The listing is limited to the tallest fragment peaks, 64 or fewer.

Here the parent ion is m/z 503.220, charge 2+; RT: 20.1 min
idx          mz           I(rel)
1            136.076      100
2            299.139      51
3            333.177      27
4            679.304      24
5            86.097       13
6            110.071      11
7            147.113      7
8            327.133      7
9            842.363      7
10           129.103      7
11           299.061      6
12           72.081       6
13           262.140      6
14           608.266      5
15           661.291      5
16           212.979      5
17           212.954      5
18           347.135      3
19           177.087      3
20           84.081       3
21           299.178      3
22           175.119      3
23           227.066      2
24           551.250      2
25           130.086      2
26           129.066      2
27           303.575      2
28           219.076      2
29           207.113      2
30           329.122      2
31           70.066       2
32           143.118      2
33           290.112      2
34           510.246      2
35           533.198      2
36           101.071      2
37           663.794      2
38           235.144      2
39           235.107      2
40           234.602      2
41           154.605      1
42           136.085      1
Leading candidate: YYAGW(diox)ADK (highly likely)
Calculated mass: 1004.4240 Da | Intensity explained: 77% | Cleavages seen: 7 of 7 | Neutral mass: 1004.425 Da
Assigned peaks: {"84.081": "K-NH3 immonium", "101.071": "int. AG-CO", "129.066": "int. AG", "129.103": "y1-H2O", "130.086": "y1-NH3", "136.076": "Y immonium", "147.113": "y1", "207.113": "int. YA-CO", "235.107": "int. YA", "262.140": "y2", "290.112": "int. W(diox)A", "299.139": "a2", "327.133": "b2", "333.177": "y3", "347.135": "int. AGW(diox)", "551.250": "y4", "608.266": "y5", "661.291": "y6-H2O", "679.304": "y6", "842.363": "y7"}

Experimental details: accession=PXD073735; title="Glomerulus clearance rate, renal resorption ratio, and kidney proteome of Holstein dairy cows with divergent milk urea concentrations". Sample species: Bos taurus. Enzyme: trypsin. Instrument | Q Exactive HF.